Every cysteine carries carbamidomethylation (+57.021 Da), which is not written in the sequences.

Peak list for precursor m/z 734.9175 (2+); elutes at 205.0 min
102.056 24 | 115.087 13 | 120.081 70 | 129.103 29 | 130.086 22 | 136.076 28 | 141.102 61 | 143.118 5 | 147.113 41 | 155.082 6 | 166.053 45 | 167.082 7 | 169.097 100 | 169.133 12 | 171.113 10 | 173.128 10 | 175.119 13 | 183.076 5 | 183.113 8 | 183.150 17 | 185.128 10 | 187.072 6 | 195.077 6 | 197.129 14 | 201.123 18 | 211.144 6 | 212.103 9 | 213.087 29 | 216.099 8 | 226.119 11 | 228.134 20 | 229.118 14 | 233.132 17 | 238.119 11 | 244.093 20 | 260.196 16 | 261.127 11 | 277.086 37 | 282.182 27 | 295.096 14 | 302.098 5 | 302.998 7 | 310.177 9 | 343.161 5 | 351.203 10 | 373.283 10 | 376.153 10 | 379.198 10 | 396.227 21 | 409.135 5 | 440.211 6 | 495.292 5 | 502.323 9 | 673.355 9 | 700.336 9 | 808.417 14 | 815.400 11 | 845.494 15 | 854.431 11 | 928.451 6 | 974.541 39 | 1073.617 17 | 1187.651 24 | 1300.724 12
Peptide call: PALNVETEIEILK (prob. 99%)
Modified residues: none
Calculated monoisotopic mass: 1467.8185 Da
Matched intensity: 45%
Cleavages seen: 10 of 12
Taxon: Homo sapiens
Neutral mass: 1467.820 Da
Fragment ions: imm. E = 102.056; y1-H2O = 129.103; y1-NH3 = 130.086; a2 = 141.102; y1 = 147.113; b2 = 169.097; y2 = 260.196; b3 = 282.182; int. NVE = 343.161; y3 = 373.283; b4-NH3 = 379.198; b4 = 396.227; b5 = 495.292; y4 = 502.323; y7 = 845.494; b8 = 854.431; y8 = 974.541; y9 = 1073.617; y10 = 1187.651; y11 = 1300.724

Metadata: The sample material stems from Homo sapiens. The sample: material: cell line; strain: CAOV3. The peptide ions were fragmented by HCD.